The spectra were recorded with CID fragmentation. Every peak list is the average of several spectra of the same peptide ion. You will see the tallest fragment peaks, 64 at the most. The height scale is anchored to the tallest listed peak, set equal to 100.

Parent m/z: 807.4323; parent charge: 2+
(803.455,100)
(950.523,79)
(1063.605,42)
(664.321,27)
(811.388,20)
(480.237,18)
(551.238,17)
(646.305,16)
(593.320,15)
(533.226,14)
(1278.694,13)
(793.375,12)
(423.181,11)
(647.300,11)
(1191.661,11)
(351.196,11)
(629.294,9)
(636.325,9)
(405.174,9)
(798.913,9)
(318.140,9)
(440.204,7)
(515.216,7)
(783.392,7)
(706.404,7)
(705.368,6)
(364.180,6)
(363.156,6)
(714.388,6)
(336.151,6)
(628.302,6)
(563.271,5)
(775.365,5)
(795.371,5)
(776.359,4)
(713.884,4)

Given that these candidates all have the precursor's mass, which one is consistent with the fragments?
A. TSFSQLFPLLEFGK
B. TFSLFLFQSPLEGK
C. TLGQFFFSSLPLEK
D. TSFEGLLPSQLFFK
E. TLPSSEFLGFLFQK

Option A, TSFSQLFPLLEFGK. b and y ions matched: 14 for A, 2 for B, 0 for C, 2 for D and 0 for E.

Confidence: confident
Fragment annotation: 351.196 is y3; 480.237 is y4; 593.320 is y5; 706.404 is y6; 803.455 is y7; 950.523 is y8; 1063.605 is y9; 1191.661 is y10; 1278.694 is y11; 336.151 is b3; 423.181 is b4; 551.238 is b5; 664.321 is b6; 811.388 is b7; 318.140 is b3-H2O; 405.174 is b4-H2O; 533.226 is b5-H2O; 646.305 is b6-H2O; 647.300 is b6-NH3; 793.375 is b7-H2O; 636.325 is a6; 783.392 is a7; 798.913 is parent-NH3²⁺; 363.156 is internal-FSQ